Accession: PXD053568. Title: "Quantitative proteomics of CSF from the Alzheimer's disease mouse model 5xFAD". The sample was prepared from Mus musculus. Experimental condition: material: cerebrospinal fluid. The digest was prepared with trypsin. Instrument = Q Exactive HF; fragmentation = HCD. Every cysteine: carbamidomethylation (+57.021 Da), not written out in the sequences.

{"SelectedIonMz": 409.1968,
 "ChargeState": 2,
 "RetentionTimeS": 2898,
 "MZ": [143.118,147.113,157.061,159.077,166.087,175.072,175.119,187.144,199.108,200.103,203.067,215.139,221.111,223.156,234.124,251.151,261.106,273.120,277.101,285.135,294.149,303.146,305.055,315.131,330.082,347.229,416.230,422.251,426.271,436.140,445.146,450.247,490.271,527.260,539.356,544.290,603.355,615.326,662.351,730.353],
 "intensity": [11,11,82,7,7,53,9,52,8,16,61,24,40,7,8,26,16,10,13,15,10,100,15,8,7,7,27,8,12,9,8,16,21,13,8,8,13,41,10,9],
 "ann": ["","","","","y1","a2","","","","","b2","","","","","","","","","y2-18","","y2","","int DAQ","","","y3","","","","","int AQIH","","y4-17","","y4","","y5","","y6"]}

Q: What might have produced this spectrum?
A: SDAQIHF
How sure: confident, 99%

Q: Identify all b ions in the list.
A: b2.

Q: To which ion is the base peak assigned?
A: The signal at m/z 303.146 corresponds to y2, namely the last 2 residues (HF), charge 1+.

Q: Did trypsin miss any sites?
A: No site was missed.